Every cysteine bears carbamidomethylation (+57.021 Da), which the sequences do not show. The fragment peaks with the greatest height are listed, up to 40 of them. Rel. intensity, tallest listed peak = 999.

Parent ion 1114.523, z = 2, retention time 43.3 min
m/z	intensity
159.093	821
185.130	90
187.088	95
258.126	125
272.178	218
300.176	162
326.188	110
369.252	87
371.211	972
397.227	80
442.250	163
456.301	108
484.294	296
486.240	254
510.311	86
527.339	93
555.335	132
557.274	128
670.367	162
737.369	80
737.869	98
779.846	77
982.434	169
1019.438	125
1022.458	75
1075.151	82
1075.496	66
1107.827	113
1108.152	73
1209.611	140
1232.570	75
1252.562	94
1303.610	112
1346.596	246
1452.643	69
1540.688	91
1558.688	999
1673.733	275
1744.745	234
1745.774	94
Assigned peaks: y12 1019.438 | y14 1232.570 | y16 1346.596 | y18 1558.688 | y18^2 779.846 | y19 1673.733 | y20 1744.745 | y22^2 1022.458 | b2 185.130 | b3 371.211 | b4 484.294 | b5 555.335 | b6 670.367 | b12 1209.611 | y18-H2O 1540.688 | a4 456.301 | a5 527.339 | internal AW 258.126 | internal WL-CO 272.178 | internal WL 300.176 | internal AWLA 442.250 | internal WLAD 486.240 | immonium W 159.093
Best hit: LAWLADPDGGGRPETDGGGVGSSG
Assignment confidence: 90%
Modified residues: none | Formula: C93H142N28O36 | Share of listed intensity explained: 78% | Bonds covered: 8 of 23 | Protein: Voltage-gated potassium channel KCNC4 (KCNC4, Q03721) | Protein positions: 62-85 | Organism: Homo sapiens

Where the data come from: The origin of the sample is Homo sapiens. Fragment ions were generated by HCD.